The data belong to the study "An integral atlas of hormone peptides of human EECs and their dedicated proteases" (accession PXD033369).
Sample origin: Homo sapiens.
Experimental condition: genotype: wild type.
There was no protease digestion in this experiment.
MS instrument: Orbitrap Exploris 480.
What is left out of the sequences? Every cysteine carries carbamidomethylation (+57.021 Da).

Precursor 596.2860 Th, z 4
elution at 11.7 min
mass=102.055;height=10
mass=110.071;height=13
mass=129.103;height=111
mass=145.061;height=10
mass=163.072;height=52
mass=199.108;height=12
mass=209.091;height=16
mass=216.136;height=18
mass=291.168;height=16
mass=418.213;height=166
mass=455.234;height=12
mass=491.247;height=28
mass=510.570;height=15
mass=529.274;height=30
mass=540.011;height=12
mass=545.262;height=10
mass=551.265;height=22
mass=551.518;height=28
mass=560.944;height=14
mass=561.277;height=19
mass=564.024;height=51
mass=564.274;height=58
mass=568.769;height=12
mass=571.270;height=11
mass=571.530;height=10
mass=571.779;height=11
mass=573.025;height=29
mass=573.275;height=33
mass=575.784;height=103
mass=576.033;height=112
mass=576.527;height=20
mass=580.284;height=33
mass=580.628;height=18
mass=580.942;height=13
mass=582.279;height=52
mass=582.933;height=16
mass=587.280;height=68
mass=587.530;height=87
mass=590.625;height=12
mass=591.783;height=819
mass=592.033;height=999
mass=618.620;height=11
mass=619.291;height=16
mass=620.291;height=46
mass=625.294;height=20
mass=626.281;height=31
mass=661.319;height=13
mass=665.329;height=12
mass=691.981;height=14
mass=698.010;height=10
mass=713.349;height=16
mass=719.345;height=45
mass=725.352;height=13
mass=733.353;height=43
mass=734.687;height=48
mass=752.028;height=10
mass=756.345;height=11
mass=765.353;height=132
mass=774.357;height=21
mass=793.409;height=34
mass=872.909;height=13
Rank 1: EPSSKDVM(+15.99)EKREDSKEAEKSG - 0.99
PTMs: oxidation on M8
Formula: C95H160N28O41S
Share of listed intensity explained: 71%
Source protein: Chromogranin-A (CHGA, P10645)
Taxon: Homo sapiens
Measured neutral mass: 2381.115 Da
Residues the ladder does not order: V7-E9, K10-D13, S14-K15, A17-E18, S20-G21
Assignments:
ion	m/z
a1	102.055
y2-H2O	145.061
y2	163.072
a2	199.108
b2-H2O	209.091
internal SK	216.136
y3	291.168
y8^2+	418.213
y12^3+	455.234
y5	491.247
internal KRED	529.274
y20^4+	564.024
y20^4+ 13C	564.274
y15^3+	580.284
p-H2O^4+	591.783
p-NH3^4+	592.033
y16^3+	618.620
y6	620.291
b6-H2O	626.281
y17^3+	661.319
y19^3+	719.345
b7-H2O	725.352
b13-H2O^2+	765.353
b13^2+	774.357
b15-H2O^2+	872.909